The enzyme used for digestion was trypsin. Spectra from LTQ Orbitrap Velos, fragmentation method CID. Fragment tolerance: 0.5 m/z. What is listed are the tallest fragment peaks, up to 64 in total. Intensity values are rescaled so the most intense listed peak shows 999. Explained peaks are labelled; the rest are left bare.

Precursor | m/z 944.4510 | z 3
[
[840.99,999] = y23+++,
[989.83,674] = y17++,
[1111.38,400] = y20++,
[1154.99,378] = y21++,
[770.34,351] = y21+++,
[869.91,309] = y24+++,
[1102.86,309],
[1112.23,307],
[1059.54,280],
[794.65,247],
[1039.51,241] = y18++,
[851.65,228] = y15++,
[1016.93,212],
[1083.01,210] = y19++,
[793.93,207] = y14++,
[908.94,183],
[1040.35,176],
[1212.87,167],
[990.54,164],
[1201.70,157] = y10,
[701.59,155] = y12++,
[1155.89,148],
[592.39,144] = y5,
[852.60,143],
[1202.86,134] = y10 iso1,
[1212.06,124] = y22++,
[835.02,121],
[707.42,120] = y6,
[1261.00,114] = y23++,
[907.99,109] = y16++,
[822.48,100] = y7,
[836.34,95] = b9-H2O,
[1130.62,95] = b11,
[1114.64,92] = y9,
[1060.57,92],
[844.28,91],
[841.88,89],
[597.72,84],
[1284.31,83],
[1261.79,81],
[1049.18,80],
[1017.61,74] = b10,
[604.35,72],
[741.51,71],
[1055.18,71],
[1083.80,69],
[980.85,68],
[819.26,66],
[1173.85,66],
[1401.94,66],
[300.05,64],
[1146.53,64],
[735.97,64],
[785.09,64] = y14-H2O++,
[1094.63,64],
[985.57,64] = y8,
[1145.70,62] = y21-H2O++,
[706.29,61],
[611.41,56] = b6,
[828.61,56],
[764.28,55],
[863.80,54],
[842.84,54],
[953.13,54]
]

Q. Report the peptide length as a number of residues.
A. 26 amino acid residues.

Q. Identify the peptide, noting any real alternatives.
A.
1. (pyro)-QLSPDSGSVYLDGKSISEYDDKAFAR, 0.99

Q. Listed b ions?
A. b6, b10 and b11.